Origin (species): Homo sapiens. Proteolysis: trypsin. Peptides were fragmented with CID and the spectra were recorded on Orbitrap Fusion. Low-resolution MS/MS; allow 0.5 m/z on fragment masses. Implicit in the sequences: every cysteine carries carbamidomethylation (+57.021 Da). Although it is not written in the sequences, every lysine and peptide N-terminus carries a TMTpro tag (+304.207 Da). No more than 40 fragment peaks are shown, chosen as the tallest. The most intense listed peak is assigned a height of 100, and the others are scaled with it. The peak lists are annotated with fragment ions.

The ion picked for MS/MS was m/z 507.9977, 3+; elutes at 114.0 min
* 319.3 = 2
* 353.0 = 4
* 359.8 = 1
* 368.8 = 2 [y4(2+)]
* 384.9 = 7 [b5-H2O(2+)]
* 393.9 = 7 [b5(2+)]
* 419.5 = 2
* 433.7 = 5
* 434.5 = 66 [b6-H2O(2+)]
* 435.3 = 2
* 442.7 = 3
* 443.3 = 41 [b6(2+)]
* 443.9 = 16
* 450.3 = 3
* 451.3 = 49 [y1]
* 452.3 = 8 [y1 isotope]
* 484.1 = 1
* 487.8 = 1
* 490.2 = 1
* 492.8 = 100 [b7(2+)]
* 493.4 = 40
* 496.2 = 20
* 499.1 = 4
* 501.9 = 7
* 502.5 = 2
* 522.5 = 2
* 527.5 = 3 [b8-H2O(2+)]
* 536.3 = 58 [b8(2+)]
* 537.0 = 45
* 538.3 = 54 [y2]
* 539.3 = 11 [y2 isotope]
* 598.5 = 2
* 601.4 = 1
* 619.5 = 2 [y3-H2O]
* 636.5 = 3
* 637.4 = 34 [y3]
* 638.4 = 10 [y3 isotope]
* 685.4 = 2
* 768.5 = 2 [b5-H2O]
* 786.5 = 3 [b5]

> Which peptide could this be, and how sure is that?
APVLTVVSK - 99%